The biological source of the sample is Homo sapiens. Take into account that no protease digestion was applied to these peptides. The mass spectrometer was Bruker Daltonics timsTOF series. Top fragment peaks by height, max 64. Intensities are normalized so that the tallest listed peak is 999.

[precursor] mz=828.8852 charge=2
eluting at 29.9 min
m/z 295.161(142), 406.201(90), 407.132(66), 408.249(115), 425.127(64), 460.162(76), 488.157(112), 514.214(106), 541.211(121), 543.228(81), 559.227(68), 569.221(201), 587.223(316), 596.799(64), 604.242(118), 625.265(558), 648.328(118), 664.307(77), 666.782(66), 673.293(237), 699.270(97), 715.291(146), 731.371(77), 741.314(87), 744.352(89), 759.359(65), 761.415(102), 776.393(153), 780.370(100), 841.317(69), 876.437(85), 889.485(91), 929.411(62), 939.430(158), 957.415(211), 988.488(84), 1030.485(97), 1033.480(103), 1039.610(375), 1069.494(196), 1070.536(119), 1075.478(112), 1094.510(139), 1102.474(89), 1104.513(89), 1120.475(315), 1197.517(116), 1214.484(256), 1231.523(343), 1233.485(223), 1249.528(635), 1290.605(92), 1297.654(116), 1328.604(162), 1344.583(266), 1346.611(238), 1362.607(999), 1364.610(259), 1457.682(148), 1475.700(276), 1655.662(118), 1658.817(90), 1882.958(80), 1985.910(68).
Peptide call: EEDNVQKNYELLY (99%)
Modifications: none | Calculated monoisotopic mass: 1655.7679 Da | Intensity explained: 54% | Bonds covered: 8 of 12 | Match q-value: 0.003 | Protein match: Protein EFR3 homolog A (EFR3A, Q14156) | Protein positions: 540-552 | Precursor neutral mass: 1655.756 Da
Assigned peaks: 1362.607 [b11] | 1249.528 [b10] | 625.265 [b10 2+] | 1231.523 [b10-H2O] | 587.223 [b5] | 1120.475 [b9] | 1475.700 [b12] | 1344.583 [b11-H2O] | 673.293 [b11-NH3 2+] | 957.415 [b8] | 569.221 [b5-H2O] | 939.430 [b8-H2O] | 1457.682 [b12-H2O] | 715.291 [b6] | 295.161 [y2] | 1070.536 [y8] | 408.249 [y3] | 488.157 [b4] | 406.201 [internal KNY] | 1102.474 [b9-H2O] | 460.162 [a4] | 559.227 [a5] | 929.411 [a8]